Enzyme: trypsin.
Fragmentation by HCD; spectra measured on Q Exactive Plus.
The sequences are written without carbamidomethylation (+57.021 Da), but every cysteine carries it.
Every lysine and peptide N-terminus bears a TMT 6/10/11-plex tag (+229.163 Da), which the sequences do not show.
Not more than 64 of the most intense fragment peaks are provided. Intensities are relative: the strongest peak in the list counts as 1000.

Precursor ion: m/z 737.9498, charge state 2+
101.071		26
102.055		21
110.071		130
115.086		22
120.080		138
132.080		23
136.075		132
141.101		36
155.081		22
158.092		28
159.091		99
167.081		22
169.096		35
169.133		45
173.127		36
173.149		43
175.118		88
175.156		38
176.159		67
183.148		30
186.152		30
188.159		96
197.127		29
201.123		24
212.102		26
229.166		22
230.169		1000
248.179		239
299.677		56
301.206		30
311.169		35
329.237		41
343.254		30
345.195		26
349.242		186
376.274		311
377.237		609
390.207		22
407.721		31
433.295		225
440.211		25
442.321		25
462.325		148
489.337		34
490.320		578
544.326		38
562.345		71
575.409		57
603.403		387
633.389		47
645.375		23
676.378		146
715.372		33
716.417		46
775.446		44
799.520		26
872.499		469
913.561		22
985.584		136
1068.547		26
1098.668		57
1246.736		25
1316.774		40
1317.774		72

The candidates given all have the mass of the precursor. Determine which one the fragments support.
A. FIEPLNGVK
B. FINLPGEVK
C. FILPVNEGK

C; FILPVNEGK.

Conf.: near certain, 99%
Peak identities: 230.169 [tag ion], 377.237 [b1], 490.320 [b2], 872.499 [y6], 603.403 [b3], 376.274 [y1], 433.295 [y2], 349.242 [a1], 462.325 [a2], 676.378 [y4], 120.080 [immonium F], 985.584 [y7], 575.409 [a3], 1098.668 [y8], 169.133 [internal-PV-28], 775.446 [y5], 544.326 [y3-18], 311.169 [internal-PVN], 197.127 [internal-PV], 799.520 [b5], 440.211 [internal-PVNE], 913.561 [b6], 102.055 [immonium E]